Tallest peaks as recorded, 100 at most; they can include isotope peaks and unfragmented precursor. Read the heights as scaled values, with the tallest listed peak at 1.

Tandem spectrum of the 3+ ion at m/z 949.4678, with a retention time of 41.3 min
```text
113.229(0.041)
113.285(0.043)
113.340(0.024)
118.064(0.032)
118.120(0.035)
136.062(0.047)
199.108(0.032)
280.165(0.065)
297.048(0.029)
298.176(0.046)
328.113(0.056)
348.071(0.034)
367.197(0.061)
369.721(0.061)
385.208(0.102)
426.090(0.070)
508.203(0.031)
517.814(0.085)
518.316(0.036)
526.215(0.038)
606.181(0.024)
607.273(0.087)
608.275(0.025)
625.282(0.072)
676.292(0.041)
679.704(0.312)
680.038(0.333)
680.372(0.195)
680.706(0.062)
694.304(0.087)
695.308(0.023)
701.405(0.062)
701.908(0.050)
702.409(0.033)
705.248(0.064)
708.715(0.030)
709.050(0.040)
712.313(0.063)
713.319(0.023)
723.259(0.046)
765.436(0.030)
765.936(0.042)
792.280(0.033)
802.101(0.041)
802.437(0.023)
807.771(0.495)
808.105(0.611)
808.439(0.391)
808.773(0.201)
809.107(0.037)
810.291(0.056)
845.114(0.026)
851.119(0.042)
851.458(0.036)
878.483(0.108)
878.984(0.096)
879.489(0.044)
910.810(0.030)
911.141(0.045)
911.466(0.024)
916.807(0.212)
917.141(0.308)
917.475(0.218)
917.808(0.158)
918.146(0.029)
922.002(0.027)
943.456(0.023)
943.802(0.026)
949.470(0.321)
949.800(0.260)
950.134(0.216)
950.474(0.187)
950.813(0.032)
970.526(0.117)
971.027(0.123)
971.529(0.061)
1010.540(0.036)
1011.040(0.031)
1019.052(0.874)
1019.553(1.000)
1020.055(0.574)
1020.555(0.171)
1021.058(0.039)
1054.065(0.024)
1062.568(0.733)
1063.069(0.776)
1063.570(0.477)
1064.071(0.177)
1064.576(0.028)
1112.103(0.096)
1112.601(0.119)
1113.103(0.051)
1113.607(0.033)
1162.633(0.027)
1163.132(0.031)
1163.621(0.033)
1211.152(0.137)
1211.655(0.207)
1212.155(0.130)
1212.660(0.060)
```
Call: S[Phospho]EEPTVSPPSPEQPAAQPAKPARPAAR
P(correct): 99%
Monoisotopic mass: 2845.3760 Da
Matched intensity: 84%
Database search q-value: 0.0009
Neutral mass: 2845.382 Da
Marked peaks: 369.721 (y7 2+); 517.814 (y10 2+); 701.405 (y14 2+); 765.436 (y15 2+); 878.483 (y17 2+); 922.002 (y18 2+); 970.526 (y19 2+); 1019.052 (y20 2+); 1062.568 (y21 2+); 1112.103 (y22 2+); 1162.633 (y23 2+); 1211.152 (y24 2+); 807.771 (y24 3+); 297.048 (b2); 426.090 (b3); 723.259 (b6); 810.291 (b7); 1010.540 (y20-NH3 2+); 328.113 (b3-H3PO4); 526.215 (b5-H3PO4); 606.181 (b5-H2O); 625.282 (b6-H3PO4); 705.248 (b6-H2O); 712.313 (b7-H3PO4); 792.280 (b7-H2O); 916.807 (precursor-H3PO4 3+); 943.456 (precursor-H2O 3+); 949.470 (precursor 3+); 199.108 (int PT); 280.165 (int PTV-H2O); 298.176 (int PTV); 385.208 (int PTVS); 518.316 (y10 2+ iso1); 701.908 (y14 2+ iso1); 702.409 (y14 2+ iso2); 713.319 (b7-H3PO4 iso1); 765.936 (y15 2+ iso1); 808.105 (y24 3+ iso1); 808.439 (y24 3+ iso2); 808.773 (y24 3+ iso3); 878.984 (y17 2+ iso1); 879.489 (y17 2+ iso2); 917.141 (precursor-H3PO4 3+ iso1); 917.475 (precursor-H3PO4 3+ iso2); 917.808 (precursor-H3PO4 3+ iso3); 949.800 (precursor 3+ iso1); 950.134 (precursor 3+ iso2); 950.474 (precursor 3+ iso3); 971.027 (y19 2+ iso1); 971.529 (y19 2+ iso2); 1011.040 (y20-NH3 2+ iso1); 1019.553 (y20 2+ iso1); 1020.055 (y20 2+ iso2); 1020.555 (y20 2+ iso3); 1063.069 (y21 2+ iso1); 1063.570 (y21 2+ iso2); 1064.071 (y21 2+ iso3); 1112.601 (y22 2+ iso1); 1113.103 (y22 2+ iso2); 1113.607 (y22 2+ iso3); 1163.132 (y23 2+ iso1); 1211.655 (y24 2+ iso1); 1212.155 (y24 2+ iso2); 1212.660 (y24 2+ iso3)

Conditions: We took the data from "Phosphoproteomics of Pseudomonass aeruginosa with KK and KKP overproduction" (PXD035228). The sample is from Pseudomonas aeruginosa PAO1. Experimental condition: strain: PAO1; genotype: overexpression of pfkA-pfkB-pfpC (KKP) from pHERD20T; treatment: L-arabinose induction; medium: LB with ampicillin. Peptides were generated by digestion with trypsin. MS2 spectra: HCD, acquired on Q Exactive HF.